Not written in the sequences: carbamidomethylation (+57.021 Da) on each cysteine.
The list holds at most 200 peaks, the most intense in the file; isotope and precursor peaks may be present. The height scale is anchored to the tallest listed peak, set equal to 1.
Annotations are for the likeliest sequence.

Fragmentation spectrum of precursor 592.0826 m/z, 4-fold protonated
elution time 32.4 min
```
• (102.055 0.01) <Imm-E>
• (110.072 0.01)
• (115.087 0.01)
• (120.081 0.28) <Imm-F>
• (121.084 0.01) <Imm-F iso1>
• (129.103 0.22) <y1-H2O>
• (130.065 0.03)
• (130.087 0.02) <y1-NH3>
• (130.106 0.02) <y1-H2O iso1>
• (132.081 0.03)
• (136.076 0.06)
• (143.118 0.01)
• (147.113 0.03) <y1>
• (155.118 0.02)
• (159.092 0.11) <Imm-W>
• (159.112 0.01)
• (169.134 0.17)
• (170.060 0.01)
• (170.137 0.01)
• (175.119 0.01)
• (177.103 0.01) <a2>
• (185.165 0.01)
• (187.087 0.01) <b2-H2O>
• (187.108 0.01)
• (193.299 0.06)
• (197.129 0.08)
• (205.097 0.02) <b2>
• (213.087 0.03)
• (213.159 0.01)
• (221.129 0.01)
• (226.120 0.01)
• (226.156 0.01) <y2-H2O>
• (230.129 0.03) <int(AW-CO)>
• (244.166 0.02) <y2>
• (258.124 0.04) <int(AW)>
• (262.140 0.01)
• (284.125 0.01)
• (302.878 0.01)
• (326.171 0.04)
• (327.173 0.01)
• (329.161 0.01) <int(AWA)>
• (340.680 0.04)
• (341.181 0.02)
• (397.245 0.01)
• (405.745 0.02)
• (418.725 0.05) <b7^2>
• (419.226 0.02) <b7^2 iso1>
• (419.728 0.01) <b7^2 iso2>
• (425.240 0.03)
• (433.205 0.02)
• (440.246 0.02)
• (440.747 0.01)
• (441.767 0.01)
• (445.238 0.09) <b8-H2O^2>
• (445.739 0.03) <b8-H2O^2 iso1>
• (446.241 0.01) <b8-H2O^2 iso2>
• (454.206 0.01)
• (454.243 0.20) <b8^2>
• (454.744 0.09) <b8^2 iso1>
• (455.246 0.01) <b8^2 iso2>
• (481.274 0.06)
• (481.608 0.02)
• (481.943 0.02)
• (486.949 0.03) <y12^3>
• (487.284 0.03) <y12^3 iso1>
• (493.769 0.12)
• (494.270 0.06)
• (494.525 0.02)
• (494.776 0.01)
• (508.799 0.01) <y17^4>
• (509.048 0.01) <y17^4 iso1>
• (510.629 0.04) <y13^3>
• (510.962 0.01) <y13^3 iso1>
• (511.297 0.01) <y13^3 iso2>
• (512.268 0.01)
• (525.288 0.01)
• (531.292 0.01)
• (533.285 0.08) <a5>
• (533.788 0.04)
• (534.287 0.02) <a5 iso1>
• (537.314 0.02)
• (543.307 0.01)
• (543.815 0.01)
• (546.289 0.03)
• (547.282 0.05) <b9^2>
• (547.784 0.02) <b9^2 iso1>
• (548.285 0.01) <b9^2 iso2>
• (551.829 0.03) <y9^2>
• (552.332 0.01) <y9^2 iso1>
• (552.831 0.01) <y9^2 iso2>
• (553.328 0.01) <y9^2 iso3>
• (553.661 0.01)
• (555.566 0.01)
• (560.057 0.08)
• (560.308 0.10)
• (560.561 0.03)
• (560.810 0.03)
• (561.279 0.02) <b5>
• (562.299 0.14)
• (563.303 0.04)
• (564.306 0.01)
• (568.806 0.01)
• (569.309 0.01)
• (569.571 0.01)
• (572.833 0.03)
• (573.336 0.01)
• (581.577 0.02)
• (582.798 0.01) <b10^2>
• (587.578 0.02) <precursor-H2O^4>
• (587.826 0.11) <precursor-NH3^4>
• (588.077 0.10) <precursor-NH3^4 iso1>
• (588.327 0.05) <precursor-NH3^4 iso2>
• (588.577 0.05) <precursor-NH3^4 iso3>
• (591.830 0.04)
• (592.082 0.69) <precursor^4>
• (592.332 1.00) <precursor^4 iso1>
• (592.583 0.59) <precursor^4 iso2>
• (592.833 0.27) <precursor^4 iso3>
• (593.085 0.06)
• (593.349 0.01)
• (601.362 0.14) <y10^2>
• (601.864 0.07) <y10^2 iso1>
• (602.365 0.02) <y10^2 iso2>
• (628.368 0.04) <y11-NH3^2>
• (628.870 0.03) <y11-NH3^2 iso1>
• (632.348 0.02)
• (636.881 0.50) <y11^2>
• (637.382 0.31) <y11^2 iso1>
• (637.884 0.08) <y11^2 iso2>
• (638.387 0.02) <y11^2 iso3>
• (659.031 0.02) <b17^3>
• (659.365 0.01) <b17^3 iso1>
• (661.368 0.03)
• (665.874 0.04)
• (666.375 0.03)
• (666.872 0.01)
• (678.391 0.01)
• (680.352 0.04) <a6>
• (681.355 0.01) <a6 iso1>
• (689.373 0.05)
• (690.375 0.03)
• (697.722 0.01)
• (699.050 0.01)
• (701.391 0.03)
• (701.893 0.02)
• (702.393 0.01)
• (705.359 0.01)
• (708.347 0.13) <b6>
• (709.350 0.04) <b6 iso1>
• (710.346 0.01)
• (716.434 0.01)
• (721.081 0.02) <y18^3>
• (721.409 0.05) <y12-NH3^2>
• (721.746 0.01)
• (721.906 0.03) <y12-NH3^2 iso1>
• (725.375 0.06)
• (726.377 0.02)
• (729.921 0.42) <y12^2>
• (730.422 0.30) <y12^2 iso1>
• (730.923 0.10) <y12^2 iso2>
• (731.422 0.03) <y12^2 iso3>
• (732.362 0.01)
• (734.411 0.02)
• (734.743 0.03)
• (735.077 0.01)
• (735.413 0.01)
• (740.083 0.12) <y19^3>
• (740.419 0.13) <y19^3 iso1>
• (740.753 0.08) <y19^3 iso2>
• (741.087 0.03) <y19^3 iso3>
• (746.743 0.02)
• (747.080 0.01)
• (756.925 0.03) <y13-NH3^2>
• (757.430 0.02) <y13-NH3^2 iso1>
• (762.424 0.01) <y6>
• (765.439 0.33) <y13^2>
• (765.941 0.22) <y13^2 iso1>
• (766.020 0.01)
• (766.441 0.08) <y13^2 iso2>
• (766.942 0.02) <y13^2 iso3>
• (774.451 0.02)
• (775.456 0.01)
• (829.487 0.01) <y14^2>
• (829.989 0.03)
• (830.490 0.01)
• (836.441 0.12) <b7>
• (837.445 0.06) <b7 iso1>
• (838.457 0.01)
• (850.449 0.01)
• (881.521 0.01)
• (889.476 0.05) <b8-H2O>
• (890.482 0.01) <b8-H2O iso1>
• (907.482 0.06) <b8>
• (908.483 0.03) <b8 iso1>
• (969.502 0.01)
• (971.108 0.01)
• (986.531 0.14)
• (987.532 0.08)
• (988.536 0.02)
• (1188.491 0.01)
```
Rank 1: FGERAFKAWAVARLSQRFPK [confident]
Modified residues: none
Molecular formula: C111H169N33O25
Precursor error: +1.9 ppm
Explained intensity: 76%
Cleavages seen: 14 of 19

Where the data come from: The biological source of the sample is Homo sapiens. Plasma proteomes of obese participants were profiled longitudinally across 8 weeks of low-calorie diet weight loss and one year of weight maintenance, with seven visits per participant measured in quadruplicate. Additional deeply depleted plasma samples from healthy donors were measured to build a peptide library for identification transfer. Conditions of this sample: material: blood plasma; clinical group: obesity; extract: undepleted plasma digest. The proteins were cleaved with trypsin. Fragmentation was carried out by HCD.